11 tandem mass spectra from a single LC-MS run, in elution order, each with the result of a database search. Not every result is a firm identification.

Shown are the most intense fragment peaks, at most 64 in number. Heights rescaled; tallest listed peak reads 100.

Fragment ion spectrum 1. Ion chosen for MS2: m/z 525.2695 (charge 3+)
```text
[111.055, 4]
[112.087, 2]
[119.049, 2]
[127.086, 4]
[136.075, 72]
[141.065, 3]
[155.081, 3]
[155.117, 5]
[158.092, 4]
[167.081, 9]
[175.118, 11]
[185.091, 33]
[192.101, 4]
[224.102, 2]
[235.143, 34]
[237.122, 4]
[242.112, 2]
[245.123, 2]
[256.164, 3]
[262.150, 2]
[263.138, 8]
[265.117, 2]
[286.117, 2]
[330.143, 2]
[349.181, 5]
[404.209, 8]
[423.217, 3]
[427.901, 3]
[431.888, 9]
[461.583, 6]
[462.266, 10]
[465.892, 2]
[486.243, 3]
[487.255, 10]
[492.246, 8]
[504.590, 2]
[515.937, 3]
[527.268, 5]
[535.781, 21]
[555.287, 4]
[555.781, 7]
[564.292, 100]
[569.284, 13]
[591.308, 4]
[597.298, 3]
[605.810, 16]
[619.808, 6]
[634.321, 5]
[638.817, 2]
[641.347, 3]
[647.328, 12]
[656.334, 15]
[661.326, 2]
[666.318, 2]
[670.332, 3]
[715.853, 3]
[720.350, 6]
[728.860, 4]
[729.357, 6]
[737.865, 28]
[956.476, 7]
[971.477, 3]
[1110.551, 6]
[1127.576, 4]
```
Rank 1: no confident match
Neutral mass: 1572.787 Da

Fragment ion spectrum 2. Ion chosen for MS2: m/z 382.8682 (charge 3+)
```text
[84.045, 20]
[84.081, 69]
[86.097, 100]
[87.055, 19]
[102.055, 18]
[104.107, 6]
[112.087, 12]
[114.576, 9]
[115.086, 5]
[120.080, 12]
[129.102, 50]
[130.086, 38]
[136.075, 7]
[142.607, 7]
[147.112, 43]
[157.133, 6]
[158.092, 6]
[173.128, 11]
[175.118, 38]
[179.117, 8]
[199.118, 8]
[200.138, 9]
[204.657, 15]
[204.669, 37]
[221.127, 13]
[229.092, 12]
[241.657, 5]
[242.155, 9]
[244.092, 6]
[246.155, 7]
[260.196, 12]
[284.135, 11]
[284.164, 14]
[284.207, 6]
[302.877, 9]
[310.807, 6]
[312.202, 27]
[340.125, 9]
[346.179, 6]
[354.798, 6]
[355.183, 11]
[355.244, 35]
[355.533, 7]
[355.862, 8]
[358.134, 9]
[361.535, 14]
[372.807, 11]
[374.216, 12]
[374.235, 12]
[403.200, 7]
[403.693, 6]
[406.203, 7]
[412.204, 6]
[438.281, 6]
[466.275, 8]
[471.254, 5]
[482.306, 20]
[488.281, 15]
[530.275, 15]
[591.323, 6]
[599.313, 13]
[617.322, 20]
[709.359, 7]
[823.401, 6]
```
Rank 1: [Acetyl]-RLAM[Oxidation]ENNIK
Conf.: 0.90
Not ruled out: none close
Mods: acetylation on the N-terminus and oxidation on M4 | Mass error: -3.1 ppm | Neutral mass: 1145.583 Da
Matched peaks:
86.097: immonium L/I
84.081: immonium K-NH3
129.102: y1-H2O
147.112: y1
130.086: y1-NH3
355.244: a3
312.202: b2
84.045: immonium E-H2O
617.322: y5
87.055: immonium N
102.055: immonium E
530.275: b4
488.281: y4
361.535: precursor-CH4SO+++
599.313: y5-H2O
260.196: y2
112.087: immonium R-NH3
374.235: y3
340.125: int(ENN-H2O)
358.134: int(ENN)
199.118: b1
466.275: b4-CH4SO
709.359: b6-CH4SO
284.207: a2
823.401: b7-CH4SO
471.254: y4-NH3

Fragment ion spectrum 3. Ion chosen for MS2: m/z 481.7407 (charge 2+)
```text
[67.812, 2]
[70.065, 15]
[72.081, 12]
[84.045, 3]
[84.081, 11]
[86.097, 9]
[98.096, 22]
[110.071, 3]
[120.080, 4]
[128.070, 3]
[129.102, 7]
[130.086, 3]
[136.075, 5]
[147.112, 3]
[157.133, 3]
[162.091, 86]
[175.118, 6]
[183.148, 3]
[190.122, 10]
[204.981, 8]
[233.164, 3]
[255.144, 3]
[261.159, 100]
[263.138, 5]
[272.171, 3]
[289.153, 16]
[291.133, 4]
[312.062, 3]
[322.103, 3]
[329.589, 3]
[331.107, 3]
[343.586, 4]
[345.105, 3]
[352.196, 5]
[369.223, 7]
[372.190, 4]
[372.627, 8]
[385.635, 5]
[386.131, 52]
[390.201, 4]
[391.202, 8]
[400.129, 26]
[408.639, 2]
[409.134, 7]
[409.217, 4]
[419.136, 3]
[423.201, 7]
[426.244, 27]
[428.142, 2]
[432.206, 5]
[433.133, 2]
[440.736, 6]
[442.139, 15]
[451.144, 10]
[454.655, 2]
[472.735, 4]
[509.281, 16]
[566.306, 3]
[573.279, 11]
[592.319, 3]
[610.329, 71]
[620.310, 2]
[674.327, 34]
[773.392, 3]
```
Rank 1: [Delta:H(2)C(2)]-VYTM[Oxidation]GPPR
Conf.: 0.85
Not ruled out: none close
Mods: an acetaldehyde adduct on the N-terminus and oxidation on M4 | Mass error: -2.4 ppm | Neutral mass: 961.467 Da
Matched peaks:
261.159: a2
610.329: y6-CH4SO
674.327: y6
426.244: y4
98.096: a1
289.153: b2
509.281: y5-CH4SO
70.065: immonium P
72.081: immonium V
573.279: y5
369.223: y3
175.118: y1
352.196: y3-NH3
136.075: immonium Y
409.217: y4-NH3
372.190: b3-H2O
390.201: b3
472.735: precursor-H2O++
272.171: y2
255.144: y2-NH3
773.392: y7-CH4SO

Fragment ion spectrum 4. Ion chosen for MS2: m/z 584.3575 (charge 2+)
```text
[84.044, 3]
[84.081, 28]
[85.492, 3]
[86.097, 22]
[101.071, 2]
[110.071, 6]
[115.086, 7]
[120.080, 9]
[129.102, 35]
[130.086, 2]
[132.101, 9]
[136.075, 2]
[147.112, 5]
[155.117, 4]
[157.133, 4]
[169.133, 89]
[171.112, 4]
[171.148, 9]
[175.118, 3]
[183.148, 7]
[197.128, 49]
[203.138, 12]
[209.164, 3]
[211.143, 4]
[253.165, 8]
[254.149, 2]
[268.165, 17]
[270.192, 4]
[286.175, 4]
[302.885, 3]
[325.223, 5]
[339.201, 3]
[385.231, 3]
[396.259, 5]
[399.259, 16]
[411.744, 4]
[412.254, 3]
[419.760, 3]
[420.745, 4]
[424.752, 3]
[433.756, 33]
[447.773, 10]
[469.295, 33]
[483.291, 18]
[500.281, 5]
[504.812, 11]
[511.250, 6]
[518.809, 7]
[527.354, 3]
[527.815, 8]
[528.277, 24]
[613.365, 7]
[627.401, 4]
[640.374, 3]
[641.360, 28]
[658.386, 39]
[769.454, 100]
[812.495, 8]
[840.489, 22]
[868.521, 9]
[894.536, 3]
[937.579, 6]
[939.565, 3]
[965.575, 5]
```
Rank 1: LREELKPVAL
Conf.: 0.99
Not ruled out: none close
Mods: none | Mass error: -1.6 ppm | Neutral mass: 1166.700 Da | Cleavage: one end was not made by the enzyme
Matched peaks:
769.454: b6
433.756: b7++
641.360: b5
84.081: immonium K-NH3
528.277: b4
86.097: immonium L/I
483.291: b8++
268.165: int(PVA)
399.259: y4
203.138: y2
132.101: y1
253.165: b2-NH3
527.815: y9++
518.809: b9++
613.365: a5
937.579: a8
511.250: b4-NH3
965.575: b8
500.281: a4
396.259: int(KPVA)
325.223: int(KPV)
270.192: b2
424.752: b7-H2O++
527.354: y5
385.231: b6++
84.044: immonium E-H2O

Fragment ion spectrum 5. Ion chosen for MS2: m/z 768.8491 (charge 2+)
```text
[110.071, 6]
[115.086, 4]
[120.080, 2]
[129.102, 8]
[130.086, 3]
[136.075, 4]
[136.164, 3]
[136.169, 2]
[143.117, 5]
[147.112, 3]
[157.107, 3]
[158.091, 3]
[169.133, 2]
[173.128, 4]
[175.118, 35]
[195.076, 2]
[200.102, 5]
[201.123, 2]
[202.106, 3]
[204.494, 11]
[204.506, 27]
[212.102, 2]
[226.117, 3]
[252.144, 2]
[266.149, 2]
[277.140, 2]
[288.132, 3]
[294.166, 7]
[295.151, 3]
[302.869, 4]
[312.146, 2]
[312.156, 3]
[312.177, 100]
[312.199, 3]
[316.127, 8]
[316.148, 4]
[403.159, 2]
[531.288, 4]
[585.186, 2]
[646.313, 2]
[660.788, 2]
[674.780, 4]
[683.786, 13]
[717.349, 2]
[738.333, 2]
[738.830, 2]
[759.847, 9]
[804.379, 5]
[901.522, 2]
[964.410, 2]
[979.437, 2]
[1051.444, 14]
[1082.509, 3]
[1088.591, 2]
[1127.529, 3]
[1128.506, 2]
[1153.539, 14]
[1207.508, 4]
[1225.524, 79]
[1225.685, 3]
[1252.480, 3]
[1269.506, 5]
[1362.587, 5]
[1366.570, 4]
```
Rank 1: none found
Neutral mass: 1535.684 Da

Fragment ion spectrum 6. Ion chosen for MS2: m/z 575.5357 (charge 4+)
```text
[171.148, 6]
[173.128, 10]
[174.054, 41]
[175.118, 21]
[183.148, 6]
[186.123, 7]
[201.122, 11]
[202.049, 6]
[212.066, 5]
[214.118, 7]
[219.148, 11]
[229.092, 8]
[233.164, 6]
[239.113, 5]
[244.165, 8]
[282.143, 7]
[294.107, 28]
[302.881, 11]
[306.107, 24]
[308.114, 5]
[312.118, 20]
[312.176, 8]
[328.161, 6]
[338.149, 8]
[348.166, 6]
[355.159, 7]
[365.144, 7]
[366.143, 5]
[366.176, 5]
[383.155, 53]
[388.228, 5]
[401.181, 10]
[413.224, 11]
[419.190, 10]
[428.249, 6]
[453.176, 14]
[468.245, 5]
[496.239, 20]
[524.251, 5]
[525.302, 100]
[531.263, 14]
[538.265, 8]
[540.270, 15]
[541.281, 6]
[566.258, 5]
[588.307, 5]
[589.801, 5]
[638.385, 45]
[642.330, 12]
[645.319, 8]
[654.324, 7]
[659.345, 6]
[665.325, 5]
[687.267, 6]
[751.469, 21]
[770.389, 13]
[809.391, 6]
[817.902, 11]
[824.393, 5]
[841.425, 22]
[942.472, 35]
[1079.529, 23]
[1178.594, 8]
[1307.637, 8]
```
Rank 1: ISW[Dioxidation]FVNNVEVHTAQTQTHR
Conf.: 0.90
Not ruled out: none close
Mods: dioxidation on W3 | Mass error: -0.2 ppm | Neutral mass: 2298.114 Da
Matched peaks:
942.472: y8
1079.529: y9
841.425: y7
175.118: y1
540.270: y9++
531.263: y9-H2O++
453.176: int(SW[Dioxidation]F)
770.389: y6
642.330: y5
413.224: y3
817.902: y14++
201.122: b2
401.181: b3-H2O
173.128: a2
419.190: b3
1307.637: y11
312.176: y2
645.319: y11-H2O++
1178.594: y10
538.265: a4
654.324: y11++
348.166: int(EVH-H2O)
809.391: y14-NH3++
541.281: y4
328.161: int(VNN)
665.325: b5
524.251: y4-NH3
589.801: y10++
366.176: int(EVH)
566.258: b4
824.393: y7-NH3

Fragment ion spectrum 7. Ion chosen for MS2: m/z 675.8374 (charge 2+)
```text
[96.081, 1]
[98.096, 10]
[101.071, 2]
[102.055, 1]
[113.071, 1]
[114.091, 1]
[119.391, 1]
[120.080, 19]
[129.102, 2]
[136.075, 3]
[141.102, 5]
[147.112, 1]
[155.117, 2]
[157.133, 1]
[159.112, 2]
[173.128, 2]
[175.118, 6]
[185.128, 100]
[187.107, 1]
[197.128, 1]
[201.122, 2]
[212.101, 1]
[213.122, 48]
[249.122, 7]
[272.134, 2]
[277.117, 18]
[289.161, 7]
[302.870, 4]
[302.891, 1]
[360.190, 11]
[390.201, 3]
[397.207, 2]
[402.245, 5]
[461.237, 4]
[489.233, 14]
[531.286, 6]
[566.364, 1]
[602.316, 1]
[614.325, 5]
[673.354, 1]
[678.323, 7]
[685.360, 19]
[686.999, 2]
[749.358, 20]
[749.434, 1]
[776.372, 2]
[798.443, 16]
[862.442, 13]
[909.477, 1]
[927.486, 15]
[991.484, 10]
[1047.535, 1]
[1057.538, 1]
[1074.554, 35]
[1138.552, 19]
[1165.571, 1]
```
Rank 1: [Delta:H(2)C(2)]-SVFEIAM[Oxidation]ELNR
Conf.: 0.85
Not ruled out: none close
Mods: an acetaldehyde adduct on the N-terminus and oxidation on M7 | Mass error: -3.5 ppm | Neutral mass: 1349.660 Da
Matched peaks:
185.128: a2
213.122: b2
1074.554: y9-CH4SO
749.358: y6
120.080: immonium F
1138.552: y9
685.360: y6-CH4SO
277.117: int(FE)
798.443: y7-CH4SO
927.486: y8-CH4SO
489.233: b4
862.442: y7
360.190: b3
991.484: y8
678.323: y5
249.122: int(FE-CO)
289.161: y2
175.118: y1
531.286: y4
402.245: y3
614.325: y5-CH4SO
461.237: a4
390.201: int(FEI)
272.134: y2-NH3
602.316: b5
673.354: b6
102.055: immonium E

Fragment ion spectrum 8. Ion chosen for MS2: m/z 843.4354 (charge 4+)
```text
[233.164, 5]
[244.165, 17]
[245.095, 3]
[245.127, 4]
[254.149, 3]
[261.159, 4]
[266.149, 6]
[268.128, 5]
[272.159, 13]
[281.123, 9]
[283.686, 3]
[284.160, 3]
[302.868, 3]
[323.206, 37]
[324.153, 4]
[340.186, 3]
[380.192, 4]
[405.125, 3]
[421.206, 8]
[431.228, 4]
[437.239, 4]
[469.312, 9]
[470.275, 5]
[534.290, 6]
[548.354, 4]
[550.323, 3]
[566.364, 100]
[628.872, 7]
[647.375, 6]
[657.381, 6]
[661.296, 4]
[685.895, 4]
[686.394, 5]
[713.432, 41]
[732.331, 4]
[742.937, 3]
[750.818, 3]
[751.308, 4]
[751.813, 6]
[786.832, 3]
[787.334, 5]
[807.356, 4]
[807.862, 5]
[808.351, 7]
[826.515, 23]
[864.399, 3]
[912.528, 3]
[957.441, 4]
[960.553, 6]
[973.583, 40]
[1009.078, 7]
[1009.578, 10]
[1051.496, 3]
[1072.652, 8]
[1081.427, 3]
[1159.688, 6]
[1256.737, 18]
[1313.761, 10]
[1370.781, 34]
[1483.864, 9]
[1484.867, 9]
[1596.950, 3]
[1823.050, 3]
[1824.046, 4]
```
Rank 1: YDKLTVPDDM[Oxidation]AANC[Carbamidomethyl]IYLNIPSKGHVLLHR as its M+1 isotope
Conf.: 0.50
Not ruled out: none close
Neutral mass: 3369.712 Da (M+1 peak)
Matched peaks:
1370.781: y12
1256.737: y11
1484.867: y13 iso1
1483.864: y13
628.872: y11++
686.394: y12++ iso1
685.895: y12++
261.159: y4-NH3++

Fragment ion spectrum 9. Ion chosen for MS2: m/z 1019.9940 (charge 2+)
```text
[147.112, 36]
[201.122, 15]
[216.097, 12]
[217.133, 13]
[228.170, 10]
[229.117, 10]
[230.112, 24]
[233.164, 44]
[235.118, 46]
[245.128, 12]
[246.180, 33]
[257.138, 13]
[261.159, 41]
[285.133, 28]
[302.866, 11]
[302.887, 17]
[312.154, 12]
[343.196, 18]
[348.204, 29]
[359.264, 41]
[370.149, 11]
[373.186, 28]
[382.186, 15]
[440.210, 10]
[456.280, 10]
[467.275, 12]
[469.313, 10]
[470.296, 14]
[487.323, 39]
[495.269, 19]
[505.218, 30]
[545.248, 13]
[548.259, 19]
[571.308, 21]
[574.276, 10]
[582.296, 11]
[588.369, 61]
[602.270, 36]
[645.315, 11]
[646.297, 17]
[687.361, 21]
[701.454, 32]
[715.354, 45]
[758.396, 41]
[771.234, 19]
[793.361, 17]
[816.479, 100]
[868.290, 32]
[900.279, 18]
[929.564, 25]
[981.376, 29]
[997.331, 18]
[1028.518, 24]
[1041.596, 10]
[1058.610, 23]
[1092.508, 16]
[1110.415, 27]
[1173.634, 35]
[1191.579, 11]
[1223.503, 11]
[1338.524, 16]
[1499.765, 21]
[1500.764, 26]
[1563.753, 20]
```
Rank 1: IPHFGYC[Trioxidation]DEIDLTQLVK
Conf.: 0.90
Not ruled out: none close
Mods: trioxidation on C7 | Mass error: +0.8 ppm | Neutral mass: 2037.973 Da
Matched peaks:
816.479: y7
588.369: y5
235.118: int(PH)
715.354: b6
359.264: y3
487.323: y4
147.112: y1
602.270: int(PHFGY)
1173.634: y10
246.180: y2
701.454: y6
505.218: int(HFGY)
981.376: b8
348.204: b3
285.133: int(HF)
1110.415: b9
929.564: y8
230.112: int(TQ)
1058.610: y9
687.361: a6
495.269: b4
343.196: int(LTQ)
1338.524: b11
382.186: int(PHF)
201.122: int(ID-CO)
470.296: y4-NH3
257.138: int(HF-CO)
467.275: a4
1223.503: b10
228.170: y2-H2O
469.313: y4-H2O
456.280: y8-H2O++
229.117: int(ID)

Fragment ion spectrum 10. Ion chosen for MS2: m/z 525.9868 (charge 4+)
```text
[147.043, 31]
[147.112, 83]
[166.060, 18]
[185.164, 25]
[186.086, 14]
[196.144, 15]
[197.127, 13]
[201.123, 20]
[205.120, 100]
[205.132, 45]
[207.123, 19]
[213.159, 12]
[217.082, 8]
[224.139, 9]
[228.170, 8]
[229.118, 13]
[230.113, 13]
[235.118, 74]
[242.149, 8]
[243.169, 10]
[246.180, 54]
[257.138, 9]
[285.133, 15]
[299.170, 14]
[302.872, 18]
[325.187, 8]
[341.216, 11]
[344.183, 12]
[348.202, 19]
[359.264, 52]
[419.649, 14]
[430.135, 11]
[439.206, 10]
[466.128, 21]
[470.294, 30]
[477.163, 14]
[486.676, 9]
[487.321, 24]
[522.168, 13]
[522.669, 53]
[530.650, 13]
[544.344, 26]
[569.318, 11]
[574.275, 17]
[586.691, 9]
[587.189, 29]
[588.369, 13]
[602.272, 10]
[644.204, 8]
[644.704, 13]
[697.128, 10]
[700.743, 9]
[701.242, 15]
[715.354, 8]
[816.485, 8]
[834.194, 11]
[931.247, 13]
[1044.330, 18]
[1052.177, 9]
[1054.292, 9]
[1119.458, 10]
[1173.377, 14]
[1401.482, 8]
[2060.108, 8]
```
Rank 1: IPHFGYC[Carbamidomethyl]DEIDLTQLVK and an iron(III) ion in place of three protons (+52.911 Da), position not fixed by the fragments
Conf.: 0.90
Not ruled out: none close
Neutral mass: 2099.918 Da
Matched peaks:
147.112: y1
246.180: y2
359.264: y3
470.294: y4-NH3
487.321: y4
348.202: b3
701.242: b11++ iso1
522.168: b8++
588.369: y5
341.216: int(QLV)
439.206: int(PHFG)
602.272: int(PHFGY)
586.691: b9++
700.743: b11++
816.485: y7
228.170: y2-H2O
715.354: b6

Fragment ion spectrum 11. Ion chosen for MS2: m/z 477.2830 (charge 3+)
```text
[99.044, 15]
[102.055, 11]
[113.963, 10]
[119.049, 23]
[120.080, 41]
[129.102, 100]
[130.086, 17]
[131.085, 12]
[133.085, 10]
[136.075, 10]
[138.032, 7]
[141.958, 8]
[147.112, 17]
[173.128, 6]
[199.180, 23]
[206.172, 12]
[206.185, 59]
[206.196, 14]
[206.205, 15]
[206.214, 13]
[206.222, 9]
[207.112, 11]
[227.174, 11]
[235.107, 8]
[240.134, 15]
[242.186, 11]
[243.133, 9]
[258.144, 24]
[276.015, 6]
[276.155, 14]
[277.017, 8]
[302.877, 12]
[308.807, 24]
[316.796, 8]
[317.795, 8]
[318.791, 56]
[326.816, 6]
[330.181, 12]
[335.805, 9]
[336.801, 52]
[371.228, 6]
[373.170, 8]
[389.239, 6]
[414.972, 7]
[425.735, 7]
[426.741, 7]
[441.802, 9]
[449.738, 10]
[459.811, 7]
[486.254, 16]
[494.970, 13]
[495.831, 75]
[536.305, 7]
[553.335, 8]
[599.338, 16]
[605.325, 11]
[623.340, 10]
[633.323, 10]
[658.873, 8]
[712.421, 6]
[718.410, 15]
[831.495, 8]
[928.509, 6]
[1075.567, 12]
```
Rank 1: ILKEDILS[Dehydrated]FLEK
Conf.: 0.80
Not ruled out: none close
Neutral mass: 1428.827 Da
Matched peaks:
129.102: y1-H2O
120.080: immonium F
258.144: y2-H2O
199.180: a2
130.086: y1-NH3
147.112: y1
486.254: int(LKED)
599.338: b5
718.410: y6
276.155: y2
330.181: int(LS[Dehydrated]F)
1075.567: y9
605.325: y5
227.174: b2
102.055: immonium E
373.170: int(KED)
831.495: y7
658.873: y11++
536.305: y4
371.228: y3-H2O
712.421: b6
928.509: y8-H2O
389.239: y3

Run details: In terms of species, the sample is from Mus musculus. Conditions of this sample: treatment: anti-DBT antibody pull-down. For digestion, trypsin was used. Acquisition details: instrument Q Exactive, fragmentation HCD.